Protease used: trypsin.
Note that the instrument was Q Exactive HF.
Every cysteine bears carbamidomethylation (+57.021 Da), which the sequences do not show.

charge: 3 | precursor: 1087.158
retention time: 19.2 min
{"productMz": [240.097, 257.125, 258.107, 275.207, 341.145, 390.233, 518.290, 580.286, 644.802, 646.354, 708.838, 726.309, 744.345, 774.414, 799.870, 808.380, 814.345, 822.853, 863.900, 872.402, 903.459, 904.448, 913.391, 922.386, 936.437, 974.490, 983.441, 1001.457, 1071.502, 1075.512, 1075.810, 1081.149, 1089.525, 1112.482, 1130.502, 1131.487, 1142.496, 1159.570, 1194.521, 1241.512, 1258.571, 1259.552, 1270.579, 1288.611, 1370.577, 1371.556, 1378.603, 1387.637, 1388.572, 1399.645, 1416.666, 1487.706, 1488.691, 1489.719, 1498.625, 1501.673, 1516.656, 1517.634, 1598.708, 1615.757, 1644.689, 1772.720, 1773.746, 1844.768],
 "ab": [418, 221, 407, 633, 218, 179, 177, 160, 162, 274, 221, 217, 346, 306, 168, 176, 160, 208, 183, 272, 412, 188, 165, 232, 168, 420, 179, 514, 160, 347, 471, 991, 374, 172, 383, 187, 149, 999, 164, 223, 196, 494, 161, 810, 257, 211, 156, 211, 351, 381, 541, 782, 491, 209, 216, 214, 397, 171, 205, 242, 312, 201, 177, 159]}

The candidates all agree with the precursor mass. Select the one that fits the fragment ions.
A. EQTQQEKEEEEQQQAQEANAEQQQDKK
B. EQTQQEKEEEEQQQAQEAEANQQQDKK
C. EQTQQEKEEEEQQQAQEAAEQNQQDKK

Best fit: A

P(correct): 99%
Ion assignments: 240.097 [b2-H2O+] | 257.125 [int(QQ)] | 258.107 [b2+] | 275.207 [y2+] | 341.145 [b3-H2O+] | 390.233 [y3+] | 518.290 [y4+] | 580.286 [y10++] | 644.802 [y11++] | 646.354 [y5+] | 708.838 [y12++] | 726.309 [b6-H2O+] | 744.345 [y13++] | 774.414 [y6+] | 799.870 [y14-NH3++] | 808.380 [y14++] | 814.345 [b13-NH3++] | 822.853 [b13++] | 863.900 [y15-NH3++] | 872.402 [b7+] | 903.459 [y7+] | 913.391 [b15-H2O++] | 922.386 [b15++] | 936.437 [y16++] | 974.490 [y8+] | 983.441 [b8-H2O+] | 1001.457 [b8+] | 1071.502 [y9-NH3+] | 1081.149 [parent-H2O+++] | 1112.482 [b9-H2O+] | 1130.502 [b9+] | 1159.570 [y10+] | 1194.521 [y20++] | 1241.512 [b10-H2O+] | 1258.571 [y21++] | 1259.552 [b10+] | 1270.579 [y11-H2O+] | 1288.611 [y11+] | 1370.577 [b11-H2O+] | 1371.556 [b11-NH3+] | 1378.603 [y23-NH3++] | 1388.572 [b11+] | 1399.645 [y12-NH3+] | 1416.666 [y12+] | 1487.706 [y13+] | 1498.625 [b12-H2O+] | 1501.673 [y25++] | 1516.656 [b12+] | 1615.757 [y14+] | 1644.689 [b13+]